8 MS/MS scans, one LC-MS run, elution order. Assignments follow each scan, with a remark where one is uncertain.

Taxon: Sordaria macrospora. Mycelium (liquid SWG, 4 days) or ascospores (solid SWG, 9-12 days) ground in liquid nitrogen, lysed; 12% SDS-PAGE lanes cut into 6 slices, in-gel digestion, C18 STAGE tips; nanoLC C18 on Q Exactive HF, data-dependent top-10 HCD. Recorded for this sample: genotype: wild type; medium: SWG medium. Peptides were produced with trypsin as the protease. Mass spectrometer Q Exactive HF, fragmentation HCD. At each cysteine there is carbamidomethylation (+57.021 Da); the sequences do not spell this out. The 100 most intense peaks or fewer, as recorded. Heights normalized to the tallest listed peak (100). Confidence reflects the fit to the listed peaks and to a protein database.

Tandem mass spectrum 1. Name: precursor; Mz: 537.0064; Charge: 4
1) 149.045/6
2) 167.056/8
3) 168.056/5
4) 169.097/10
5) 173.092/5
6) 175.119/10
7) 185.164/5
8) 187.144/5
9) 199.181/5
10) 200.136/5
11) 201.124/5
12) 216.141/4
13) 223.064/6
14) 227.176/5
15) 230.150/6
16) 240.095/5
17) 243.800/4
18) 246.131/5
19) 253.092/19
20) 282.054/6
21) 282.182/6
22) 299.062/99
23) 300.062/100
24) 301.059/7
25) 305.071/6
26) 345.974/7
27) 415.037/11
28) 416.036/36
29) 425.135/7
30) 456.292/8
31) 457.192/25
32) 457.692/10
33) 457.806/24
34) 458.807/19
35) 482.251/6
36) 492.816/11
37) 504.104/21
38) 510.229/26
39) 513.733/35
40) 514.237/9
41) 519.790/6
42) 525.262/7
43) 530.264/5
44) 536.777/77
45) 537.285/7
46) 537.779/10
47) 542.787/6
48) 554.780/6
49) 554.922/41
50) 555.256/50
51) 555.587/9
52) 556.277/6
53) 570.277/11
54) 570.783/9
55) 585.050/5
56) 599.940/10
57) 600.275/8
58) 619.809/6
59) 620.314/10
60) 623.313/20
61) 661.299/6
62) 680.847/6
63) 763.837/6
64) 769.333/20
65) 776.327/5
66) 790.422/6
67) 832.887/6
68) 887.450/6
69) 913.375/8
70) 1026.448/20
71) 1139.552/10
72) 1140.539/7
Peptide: no confident match

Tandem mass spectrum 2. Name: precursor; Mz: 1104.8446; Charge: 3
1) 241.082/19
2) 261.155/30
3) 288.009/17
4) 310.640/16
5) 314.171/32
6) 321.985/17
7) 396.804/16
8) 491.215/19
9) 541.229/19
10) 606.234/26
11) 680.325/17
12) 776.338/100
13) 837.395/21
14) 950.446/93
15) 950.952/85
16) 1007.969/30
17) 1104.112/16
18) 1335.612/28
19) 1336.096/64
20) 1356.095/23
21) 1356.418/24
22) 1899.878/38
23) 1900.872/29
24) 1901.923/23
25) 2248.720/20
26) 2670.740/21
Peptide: LAEEQAANNQEVDPEAQDKGEGLVGIDDDNK with an M+1 precursor (prob. 0.60) or LAEEQAAN(+0.98)NQEVDPEAQDKGEGLVGIDDDNK (prob. 0.15) or LAEEQAANN(+0.98)QEVDPEAQDKGEGLVGIDDDNK (prob. 0.10)
A deamidated peptide is hard to tell from a heavier isotope of the unmodified one.
Taxon: Sordaria macrospora
Peak identities (best match): 261.155 is y2, 491.215 is y4, 606.234 is y5, 776.338 is y7, 837.395 is y16 2+, 1899.878 is y18, 950.446 is y18 2+, 1007.969 is y19 2+, 1335.612 is y25 2+, 314.171 is b3, 950.952 is y18 2+ iso1, 1900.872 is y18 iso1

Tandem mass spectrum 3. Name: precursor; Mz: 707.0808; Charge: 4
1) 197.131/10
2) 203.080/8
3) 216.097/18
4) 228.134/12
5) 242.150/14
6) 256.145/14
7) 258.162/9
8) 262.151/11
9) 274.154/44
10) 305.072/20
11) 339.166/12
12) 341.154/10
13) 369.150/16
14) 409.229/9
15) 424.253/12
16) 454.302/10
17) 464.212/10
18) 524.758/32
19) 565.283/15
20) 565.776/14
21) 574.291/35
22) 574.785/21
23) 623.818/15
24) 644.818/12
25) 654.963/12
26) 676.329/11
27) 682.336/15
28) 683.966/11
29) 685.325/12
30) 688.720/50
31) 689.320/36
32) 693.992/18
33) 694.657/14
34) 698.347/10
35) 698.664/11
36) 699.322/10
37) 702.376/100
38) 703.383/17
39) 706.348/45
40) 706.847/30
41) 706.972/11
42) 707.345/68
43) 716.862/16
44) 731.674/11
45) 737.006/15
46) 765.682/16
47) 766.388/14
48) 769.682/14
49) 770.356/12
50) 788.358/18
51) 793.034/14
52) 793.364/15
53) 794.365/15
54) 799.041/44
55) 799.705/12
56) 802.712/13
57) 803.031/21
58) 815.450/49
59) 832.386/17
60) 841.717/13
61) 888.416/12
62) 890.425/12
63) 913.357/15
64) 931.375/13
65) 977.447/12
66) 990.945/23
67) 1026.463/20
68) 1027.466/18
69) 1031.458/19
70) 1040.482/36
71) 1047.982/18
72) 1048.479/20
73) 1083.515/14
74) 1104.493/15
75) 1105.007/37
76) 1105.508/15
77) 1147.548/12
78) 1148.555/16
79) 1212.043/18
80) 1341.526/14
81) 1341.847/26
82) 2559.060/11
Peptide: GLDKAMDLAMN(+0.98)MQCSNIDISRFHR with an M+1 precursor (prob. 0.50)
Peak identities: 702.376 is y5, 815.450 is y6, 832.386 is y13 2+, 990.945 is y16 2+, 698.664 is y17 3+, 1105.007 is y18 2+, 737.006 is y18 3+, 703.383 is y5 iso1, 1105.508 is y18 2+ iso1

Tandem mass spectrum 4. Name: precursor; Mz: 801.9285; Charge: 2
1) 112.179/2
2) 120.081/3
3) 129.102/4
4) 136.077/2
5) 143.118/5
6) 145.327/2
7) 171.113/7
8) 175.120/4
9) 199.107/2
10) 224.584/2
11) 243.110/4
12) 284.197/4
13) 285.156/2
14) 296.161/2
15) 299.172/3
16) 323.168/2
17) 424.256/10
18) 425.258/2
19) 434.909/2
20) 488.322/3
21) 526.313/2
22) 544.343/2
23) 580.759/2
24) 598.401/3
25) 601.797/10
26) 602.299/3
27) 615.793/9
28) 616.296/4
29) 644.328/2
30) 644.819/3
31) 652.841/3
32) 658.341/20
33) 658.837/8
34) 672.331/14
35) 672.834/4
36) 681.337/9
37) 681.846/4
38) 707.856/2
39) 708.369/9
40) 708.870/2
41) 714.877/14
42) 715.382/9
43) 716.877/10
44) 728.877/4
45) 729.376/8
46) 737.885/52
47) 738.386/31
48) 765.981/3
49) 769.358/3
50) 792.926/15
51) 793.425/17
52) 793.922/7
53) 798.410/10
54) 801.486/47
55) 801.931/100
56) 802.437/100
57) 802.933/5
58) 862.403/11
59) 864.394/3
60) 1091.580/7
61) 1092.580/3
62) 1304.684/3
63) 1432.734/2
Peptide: AVQNVNEVIGPALIK and a calcium ion in place of two protons (+37.947 Da), position not fixed by the fragments (prob. 0.40)
Peak identities: 598.401 is y6, 1091.580 is y10, 1304.684 is y12, 652.841 is y12 2+, 1432.734 is y13, 716.877 is y13 2+, 171.113 is b2, 299.172 is b3, 129.102 is y1-H2O, 644.328 is y12-NH3 2+, 708.369 is y13-NH3 2+, 143.118 is a2, 792.926 is precursor-H2O 2+, 793.425 is precursor-NH3 2+, 801.931 is precursor 2+, 708.870 is y13-NH3 2+ iso1, 793.922 is precursor-NH3 2+ iso1, 802.437 is precursor 2+ iso1, 802.933 is precursor 2+ iso2, 1092.580 is y10 iso1

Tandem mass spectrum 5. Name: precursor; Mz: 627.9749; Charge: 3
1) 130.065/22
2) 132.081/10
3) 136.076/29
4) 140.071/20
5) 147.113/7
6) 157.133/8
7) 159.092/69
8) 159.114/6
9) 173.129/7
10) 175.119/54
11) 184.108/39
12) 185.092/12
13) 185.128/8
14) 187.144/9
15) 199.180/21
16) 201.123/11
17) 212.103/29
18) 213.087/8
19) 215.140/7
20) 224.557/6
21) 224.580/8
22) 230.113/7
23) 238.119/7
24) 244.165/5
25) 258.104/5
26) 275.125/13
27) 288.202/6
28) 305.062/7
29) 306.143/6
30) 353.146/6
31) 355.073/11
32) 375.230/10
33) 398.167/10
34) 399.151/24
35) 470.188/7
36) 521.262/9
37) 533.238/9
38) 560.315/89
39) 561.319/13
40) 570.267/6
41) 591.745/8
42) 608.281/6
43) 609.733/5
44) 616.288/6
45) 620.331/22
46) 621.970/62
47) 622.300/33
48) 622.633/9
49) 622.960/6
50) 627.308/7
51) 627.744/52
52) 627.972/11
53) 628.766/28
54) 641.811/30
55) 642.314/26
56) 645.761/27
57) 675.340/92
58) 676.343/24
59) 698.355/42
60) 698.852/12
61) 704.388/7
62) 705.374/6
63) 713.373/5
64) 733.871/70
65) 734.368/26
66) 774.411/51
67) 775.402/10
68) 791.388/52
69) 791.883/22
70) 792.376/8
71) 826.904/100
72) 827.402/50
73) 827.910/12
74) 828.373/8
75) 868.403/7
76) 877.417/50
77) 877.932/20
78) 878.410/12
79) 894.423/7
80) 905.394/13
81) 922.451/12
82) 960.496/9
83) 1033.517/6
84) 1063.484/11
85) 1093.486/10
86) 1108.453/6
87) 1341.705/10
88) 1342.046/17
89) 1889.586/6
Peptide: unidentified

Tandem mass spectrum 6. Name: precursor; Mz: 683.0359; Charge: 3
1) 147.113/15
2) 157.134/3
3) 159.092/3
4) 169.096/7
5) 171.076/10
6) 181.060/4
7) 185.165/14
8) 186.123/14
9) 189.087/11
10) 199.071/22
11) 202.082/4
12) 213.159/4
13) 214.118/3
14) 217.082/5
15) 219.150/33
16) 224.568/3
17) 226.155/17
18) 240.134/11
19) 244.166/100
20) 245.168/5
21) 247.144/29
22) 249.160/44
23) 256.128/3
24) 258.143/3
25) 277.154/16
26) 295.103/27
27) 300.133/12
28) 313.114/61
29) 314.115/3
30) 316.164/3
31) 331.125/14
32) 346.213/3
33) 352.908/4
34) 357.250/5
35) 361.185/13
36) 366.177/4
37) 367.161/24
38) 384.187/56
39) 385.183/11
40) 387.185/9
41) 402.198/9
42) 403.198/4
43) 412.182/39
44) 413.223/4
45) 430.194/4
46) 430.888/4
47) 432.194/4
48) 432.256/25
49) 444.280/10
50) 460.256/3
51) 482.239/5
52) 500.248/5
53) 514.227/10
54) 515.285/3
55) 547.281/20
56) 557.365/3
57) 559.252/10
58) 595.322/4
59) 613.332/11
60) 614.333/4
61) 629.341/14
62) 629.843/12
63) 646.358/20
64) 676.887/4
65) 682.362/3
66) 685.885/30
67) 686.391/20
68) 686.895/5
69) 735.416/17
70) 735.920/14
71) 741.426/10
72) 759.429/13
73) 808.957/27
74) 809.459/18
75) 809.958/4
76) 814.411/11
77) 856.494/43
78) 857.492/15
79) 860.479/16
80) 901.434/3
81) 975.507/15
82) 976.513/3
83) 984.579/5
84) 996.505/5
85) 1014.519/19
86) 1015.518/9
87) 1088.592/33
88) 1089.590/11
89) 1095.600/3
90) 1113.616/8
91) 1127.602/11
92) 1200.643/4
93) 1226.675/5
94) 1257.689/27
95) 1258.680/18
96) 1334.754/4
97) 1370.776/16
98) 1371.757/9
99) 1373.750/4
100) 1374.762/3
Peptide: TSIICTIGPKTNSVEAINK with an M+1 precursor (prob. 0.30)
Peak identities: 147.113 is y1, 975.507 is y9, 1200.643 is y11, 1257.689 is y12, 629.341 is y12 2+, 1370.776 is y13, 685.885 is y13 2+, 189.087 is b2, 676.887 is y13-H2O 2+, 171.076 is b2-H2O, 629.843 is y12 2+ iso1, 686.391 is y13 2+ iso1, 686.895 is y13 2+ iso2, 976.513 is y9 iso1

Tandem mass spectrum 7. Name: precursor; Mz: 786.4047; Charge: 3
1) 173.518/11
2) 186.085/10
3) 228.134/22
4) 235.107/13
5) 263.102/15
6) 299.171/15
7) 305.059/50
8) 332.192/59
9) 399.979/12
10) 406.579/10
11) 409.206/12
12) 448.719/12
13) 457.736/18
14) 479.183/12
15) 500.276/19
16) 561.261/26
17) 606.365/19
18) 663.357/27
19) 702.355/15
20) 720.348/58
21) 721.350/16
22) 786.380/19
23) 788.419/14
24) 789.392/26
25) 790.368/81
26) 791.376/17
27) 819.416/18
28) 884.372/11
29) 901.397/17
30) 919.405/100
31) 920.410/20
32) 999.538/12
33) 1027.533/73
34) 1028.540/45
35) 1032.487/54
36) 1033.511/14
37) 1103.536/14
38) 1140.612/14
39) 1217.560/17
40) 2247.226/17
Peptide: FDTDKLPPILNALETQNN(+0.98)GQK (prob. 0.95) or FDTDKLPPILNALETQN(+0.98)NGQK (prob. 0.05)
These differ only in where the modification sits.
Mods: deamidation on N18 | Bonds covered: 13 of 20 | Taxon: Sordaria macrospora
Peak identities (best match): 332.192 is y3, 561.261 is y5, 790.368 is y7, 919.405 is y8, 1032.487 is y9, 1103.536 is y10, 1217.560 is y11, 819.416 is y15 2+, 263.102 is b2, 479.183 is b4, 720.348 is b6, 409.206 is b7 2+, 457.736 is b8 2+, 1027.533 is b9, 1140.612 is b10, 663.357 is b12 2+, 901.397 is y8-H2O, 702.355 is b6-H2O, 448.719 is b8-H2O 2+, 1033.511 is b19-NH3 2+, 235.107 is a2, 186.085 is int. NA, 228.134 is int. LN, 299.171 is int. LNA, 721.350 is b6 iso1, 791.376 is y7 iso1, 920.410 is y8 iso1, 1028.540 is b9 iso1

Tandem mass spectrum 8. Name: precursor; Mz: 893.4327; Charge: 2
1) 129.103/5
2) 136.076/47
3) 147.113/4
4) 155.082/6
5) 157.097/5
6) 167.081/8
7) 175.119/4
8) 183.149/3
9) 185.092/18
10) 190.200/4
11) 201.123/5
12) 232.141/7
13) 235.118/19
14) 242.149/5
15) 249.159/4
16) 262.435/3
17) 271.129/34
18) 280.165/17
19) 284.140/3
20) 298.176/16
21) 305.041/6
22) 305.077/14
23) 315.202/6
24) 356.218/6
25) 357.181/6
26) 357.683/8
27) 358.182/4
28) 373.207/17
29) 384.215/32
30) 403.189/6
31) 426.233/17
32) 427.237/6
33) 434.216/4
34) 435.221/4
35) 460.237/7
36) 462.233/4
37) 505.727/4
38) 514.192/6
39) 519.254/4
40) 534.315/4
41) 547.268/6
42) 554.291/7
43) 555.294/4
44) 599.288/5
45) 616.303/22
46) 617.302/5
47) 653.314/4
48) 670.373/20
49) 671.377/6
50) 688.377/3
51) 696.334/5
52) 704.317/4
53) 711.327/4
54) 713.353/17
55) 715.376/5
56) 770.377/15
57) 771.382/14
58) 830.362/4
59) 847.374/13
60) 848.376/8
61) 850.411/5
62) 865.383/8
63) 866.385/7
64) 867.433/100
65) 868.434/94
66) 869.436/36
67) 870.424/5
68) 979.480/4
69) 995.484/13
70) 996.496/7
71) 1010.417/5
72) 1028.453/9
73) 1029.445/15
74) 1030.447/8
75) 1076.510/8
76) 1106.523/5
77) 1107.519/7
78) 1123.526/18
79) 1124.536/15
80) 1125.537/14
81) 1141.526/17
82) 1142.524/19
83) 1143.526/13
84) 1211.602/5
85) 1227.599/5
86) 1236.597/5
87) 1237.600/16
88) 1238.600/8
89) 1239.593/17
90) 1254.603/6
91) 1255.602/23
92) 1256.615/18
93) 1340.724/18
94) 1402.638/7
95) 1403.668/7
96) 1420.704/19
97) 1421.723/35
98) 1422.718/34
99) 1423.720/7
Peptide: (+27.99)-ELLYYDYQPLSPEK (prob. 0.90)
Mods: formylation on the N-terminus | Bonds covered: 8 of 13 | Taxon: Sordaria macrospora
Peak identities: 147.113 is y1, 373.207 is y3, 460.237 is y4, 670.373 is y6, 1076.510 is y9, 1239.593 is y10, 1402.638 is y11, 271.129 is b2, 384.215 is b3, 547.268 is b4, 129.103 is y1-H2O, 356.218 is a3, 280.165 is int. PLS-H2O, 298.176 is int. PLS, 426.233 is int. QPLS, 136.076 is imm(Y), 427.237 is int. QPLS iso1, 671.377 is y6 iso1